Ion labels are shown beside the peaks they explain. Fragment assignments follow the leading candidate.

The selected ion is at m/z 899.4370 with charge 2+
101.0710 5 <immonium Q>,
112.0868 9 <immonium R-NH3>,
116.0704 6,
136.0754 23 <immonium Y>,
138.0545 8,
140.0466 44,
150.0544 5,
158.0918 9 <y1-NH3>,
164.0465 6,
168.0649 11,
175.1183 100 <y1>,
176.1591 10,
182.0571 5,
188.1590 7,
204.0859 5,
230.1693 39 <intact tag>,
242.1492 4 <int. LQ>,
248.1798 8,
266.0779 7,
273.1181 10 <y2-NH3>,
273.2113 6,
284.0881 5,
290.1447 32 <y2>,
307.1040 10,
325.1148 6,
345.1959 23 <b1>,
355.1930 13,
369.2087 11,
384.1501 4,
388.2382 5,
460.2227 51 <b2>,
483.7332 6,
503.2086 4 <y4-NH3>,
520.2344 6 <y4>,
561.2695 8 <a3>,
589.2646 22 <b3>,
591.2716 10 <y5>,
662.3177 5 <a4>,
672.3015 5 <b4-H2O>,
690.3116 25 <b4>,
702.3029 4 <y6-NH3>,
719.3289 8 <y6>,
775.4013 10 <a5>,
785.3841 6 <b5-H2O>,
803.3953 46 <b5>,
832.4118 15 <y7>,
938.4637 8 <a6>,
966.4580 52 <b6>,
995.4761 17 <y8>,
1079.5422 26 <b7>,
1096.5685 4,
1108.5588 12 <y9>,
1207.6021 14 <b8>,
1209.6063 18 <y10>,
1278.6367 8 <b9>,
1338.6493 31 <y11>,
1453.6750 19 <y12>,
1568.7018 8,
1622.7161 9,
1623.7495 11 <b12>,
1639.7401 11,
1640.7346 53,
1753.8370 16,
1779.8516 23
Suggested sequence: (tmt)-DDETLYLQATEDR (confidence 99%)
Modified residues: a TMT 6/10/11-plex tag on the N-terminus; Theoretical neutral mass: 1796.8631 Da; Backbone bonds with an ion: 11 of 12; From protein: Arp2/3 complex 34 kDa subunit (NEMVEDRAFT_v1g241492, A7RY65); Location: 146-158; Organism: Nematostella vectensis; Order not fixed by the main ion series: T10-E11

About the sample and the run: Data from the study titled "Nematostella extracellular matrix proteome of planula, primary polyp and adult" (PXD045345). Taxon: Nematostella vectensis. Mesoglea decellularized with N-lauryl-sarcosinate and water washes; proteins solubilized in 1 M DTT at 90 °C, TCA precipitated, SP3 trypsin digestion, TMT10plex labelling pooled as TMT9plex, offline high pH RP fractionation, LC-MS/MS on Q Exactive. Sample conditions: material: decellularized mesoglea (extracellular matrix). The digesting enzyme was trypsin. Which instrument? Q Exactive.